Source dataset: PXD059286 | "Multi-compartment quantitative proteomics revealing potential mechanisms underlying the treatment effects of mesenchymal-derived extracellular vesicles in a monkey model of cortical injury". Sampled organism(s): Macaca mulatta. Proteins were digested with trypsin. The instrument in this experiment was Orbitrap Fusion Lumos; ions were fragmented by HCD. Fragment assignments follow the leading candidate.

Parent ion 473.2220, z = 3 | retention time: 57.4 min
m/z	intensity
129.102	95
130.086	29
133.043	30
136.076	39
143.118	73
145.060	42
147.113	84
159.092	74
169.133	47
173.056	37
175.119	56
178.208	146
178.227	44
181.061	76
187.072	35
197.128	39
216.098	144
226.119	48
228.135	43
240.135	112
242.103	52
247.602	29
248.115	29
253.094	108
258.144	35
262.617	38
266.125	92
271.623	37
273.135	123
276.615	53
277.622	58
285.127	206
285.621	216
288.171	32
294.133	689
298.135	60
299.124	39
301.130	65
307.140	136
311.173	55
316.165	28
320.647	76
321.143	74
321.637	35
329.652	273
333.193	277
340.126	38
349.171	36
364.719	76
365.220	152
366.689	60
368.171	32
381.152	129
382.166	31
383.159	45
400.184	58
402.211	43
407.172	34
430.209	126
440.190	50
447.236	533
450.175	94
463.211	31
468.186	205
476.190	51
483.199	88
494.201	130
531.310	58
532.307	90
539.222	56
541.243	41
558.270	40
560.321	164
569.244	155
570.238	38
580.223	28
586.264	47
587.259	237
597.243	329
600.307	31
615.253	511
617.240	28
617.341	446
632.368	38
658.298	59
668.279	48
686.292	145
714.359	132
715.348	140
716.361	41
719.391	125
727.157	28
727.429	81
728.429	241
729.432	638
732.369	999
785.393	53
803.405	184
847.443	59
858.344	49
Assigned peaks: 147.11 = y1 +K; 333.19 = y2 +W; 447.24 = y3 +N; 560.32 = y4 +I; 617.34 = y5 +G; 732.37 = y6 +N[Deamidated]; 366.69 = y6++; 803.41 = y7 +A; 402.21 = y7++; 266.13 = b3 +GAH; 381.15 = b4 +D; 468.19 = b5 +S; 615.25 = b6 +F; 686.29 = b7 +A; 858.34 = b9 +N[Deamidated]G; 129.10 = y1-H2O; 130.09 = y1-NH3; 316.17 = y2-NH3; 430.21 = y3-NH3; 715.35 = y6-NH3; 248.12 = b3-H2O; 450.18 = b5-H2O; 597.24 = b6-H2O; 299.12 = b6-H2O++; 668.28 = b7-H2O; 440.19 = a5; 587.26 = a6; 658.30 = a7; 145.06 = internal N[Deamidated]G-CO; 173.06 = internal N[Deamidated]G; 187.07 = internal AN[Deamidated]; 228.14 = internal IN; 253.09 = internal HD; 273.14 = internal NW-CO; 301.13 = internal NW; 340.13 = internal HDS; 400.18 = internal N[Deamidated]GIN; 159.09 = W immonium
Top candidate: GAHDSFAN[Deamidated]GINWK
Confidence: 99%
Runners-up: none
Modified residues: deamidation on N8
Chemical formula: C63H88N18O20
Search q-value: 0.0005
Organism: Macaca mulatta
Residues whose order the peaks leave open: G1-H3